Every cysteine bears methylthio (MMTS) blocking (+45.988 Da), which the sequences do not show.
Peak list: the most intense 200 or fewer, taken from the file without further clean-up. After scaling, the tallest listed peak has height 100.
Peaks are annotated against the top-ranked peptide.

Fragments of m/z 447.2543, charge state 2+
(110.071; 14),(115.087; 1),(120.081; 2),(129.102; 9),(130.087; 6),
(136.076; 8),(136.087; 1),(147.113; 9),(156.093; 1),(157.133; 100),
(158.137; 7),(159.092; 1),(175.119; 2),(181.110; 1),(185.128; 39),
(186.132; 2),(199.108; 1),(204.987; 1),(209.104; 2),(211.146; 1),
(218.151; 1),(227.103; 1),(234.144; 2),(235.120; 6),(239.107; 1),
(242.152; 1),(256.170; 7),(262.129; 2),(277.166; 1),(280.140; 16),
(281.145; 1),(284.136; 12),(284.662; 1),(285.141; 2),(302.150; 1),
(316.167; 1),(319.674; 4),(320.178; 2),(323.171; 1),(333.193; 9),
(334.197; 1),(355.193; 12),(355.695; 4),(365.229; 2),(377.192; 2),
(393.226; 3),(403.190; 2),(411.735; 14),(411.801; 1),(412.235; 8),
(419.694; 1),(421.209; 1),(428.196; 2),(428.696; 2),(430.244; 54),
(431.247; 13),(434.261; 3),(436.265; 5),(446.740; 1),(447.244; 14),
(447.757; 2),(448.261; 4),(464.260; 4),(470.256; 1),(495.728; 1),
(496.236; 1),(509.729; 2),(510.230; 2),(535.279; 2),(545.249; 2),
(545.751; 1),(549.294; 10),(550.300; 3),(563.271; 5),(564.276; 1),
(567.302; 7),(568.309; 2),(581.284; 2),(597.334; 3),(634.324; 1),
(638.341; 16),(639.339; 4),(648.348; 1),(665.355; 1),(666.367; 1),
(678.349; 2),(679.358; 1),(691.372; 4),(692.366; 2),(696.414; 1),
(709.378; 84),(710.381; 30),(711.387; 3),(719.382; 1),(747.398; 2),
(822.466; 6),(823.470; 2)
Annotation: y1 (147.113) | y2 (333.193) | y3 (430.244) | y4 (567.302) | y5 (638.341) | y5 2+ (319.674) | y6 (709.378) | y6 2+ (355.193) | y7 (822.466) | y7 2+ (411.735) | b2 (185.128) | b5 (464.260) | b7 (747.398) | y1-H2O (129.102) | y1-NH3 (130.087) | y2-NH3 (316.167) | y3-H2O (412.235) | y4-H2O (549.294) | a2 (157.133) | a5 (436.265) | int AH-CO (181.110) | int AH (209.104) | int HP (235.120) | int AAH (280.140) | int AAHP (377.192) | int LAAH (393.226) | immonium H (110.071) | immonium W (159.092) | a2 13C (158.137) | b2 13C (186.132) | int AAH 13C (281.145) | y5 2+ 13C (320.178) | y2 13C (334.197) | y6 2+ 13C (355.695) | y3 13C (431.247) | y4-H2O 13C (550.300) | y4 13C (568.309) | y5 13C (639.339) | y6 13C (710.381) | y6 13C2 (711.387) | y7 13C (823.470)
Match: ALAAHPWK
Est. probability: 99%
Alternative assignments: none close
PTMs: none; Elemental formula: C43H64N12O9; Theoretical neutral mass: 892.4919 Da; Intensity explained: 80%; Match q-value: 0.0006; Source protein: Mitochondrial inner membrane protein Mpv17 (Mpv17, Q5BK62); Location: 10-17; Precursor neutral mass: 892.494 Da; Residues the ladder does not order: none

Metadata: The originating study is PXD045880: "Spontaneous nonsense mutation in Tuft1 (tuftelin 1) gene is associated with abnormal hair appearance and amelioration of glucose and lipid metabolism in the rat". This one is from Rattus norvegicus. Recorded for this sample: strain: BXH6 recombinant inbred; material: liver; genotype: wild type. The sample was digested using trypsin. Acquisition: HCD on Orbitrap Exploris 480.